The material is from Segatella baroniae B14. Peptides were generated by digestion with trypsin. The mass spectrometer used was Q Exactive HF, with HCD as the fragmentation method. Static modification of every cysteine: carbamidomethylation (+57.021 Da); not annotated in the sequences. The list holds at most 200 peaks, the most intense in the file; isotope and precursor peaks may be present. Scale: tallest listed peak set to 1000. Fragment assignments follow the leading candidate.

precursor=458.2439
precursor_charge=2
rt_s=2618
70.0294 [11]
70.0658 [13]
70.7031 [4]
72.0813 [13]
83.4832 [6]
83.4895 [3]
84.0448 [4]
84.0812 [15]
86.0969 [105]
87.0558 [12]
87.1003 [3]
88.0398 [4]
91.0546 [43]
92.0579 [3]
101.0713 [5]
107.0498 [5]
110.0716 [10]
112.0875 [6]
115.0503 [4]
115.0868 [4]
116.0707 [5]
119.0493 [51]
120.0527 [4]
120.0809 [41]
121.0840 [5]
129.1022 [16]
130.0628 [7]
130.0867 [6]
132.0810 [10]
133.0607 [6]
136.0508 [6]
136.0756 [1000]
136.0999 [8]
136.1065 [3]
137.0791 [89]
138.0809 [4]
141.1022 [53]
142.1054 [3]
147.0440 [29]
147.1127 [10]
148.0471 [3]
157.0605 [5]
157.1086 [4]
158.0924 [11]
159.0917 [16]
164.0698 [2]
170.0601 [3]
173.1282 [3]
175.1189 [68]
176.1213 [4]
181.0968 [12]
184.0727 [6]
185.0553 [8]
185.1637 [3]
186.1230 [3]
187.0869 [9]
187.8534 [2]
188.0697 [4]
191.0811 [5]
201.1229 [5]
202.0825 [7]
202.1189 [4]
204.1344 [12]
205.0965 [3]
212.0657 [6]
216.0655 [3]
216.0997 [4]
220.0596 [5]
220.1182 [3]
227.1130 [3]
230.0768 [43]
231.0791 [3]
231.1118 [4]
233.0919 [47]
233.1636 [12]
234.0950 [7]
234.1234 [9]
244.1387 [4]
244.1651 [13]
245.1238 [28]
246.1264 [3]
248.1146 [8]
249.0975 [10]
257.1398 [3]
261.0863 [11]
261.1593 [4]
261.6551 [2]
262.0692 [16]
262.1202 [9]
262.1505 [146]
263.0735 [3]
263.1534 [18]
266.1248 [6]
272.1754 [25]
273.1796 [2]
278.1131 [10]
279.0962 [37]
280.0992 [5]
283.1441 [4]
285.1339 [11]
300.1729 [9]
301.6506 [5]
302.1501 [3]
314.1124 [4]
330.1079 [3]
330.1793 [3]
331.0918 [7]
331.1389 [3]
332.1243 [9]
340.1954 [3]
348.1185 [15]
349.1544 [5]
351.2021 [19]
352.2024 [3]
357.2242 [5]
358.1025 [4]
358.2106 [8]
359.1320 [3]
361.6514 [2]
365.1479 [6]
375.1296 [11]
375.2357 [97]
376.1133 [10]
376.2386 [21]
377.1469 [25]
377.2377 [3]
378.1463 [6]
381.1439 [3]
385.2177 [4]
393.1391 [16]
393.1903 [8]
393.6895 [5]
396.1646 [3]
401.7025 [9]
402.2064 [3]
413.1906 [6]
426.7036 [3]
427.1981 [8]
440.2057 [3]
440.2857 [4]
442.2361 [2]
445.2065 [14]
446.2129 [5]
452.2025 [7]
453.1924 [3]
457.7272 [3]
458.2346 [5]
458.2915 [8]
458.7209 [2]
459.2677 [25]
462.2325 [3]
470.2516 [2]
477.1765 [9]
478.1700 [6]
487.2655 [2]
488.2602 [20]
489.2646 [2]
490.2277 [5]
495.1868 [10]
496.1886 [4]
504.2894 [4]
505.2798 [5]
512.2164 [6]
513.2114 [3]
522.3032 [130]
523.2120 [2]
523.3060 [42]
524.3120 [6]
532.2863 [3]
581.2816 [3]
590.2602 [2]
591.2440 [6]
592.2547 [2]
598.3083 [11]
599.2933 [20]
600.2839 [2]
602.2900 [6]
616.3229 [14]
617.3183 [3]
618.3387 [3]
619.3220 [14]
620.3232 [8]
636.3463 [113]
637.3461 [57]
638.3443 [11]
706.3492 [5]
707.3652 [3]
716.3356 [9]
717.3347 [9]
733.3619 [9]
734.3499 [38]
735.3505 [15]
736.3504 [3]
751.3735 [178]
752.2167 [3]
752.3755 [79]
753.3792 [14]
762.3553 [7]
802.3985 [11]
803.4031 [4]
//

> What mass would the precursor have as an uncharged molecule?
By the relation M = (m/z − 1.00728) × 2, M is 914.473 Da.

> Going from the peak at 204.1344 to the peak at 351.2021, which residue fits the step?
The peaks are 147.0677 apart, matching phenylalanine (F) with residue mass 147.0684.

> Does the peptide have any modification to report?
No modification to report.

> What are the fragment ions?
751.3735 b6-H2O | 86.0969 immonium L/I | 752.3755 b6-H2O isotope | 120.0809 immonium F | 272.1754 a2 | 488.2602 y4 | 599.2933 y5-NH3 | 351.2021 y3 | 129.1022 y1-H2O | 159.0917 immonium W | 84.0812 immonium K-NH3 | 753.3792 b6-H2O 2nd isotope | 616.3229 y5 | 204.1344 y2 | 802.3985 y6 | 147.1127 y1 | 110.0716 immonium H | 300.1729 b2 | 401.7025 y6^2+ | 393.1903 y6-NH3^2+ | 130.0867 y1-NH3 | 393.6895 y6-NH3^2+ isotope | 101.0713 immonium Q | 121.0840 immonium F isotope | 803.4031 y6 isotope | 283.1441 b4^2+ | 84.0448 immonium Q-NH3 | 87.1003 immonium L/I isotope | 186.1230 y2-H2O | 402.2064 y6^2+ isotope | 352.2024 y3 isotope | 489.2646 y4 isotope | 470.2516 y4-H2O | 273.1796 a2 isotope

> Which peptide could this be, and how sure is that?
LWQHFGK (prob. 0.99)

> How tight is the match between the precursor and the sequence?
Error in ppm: -3.3 (calculated m/z 458.2454).

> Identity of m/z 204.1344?
m/z 204.1344 is identified as y2, representing the last 2 residues (GK), charge 1+.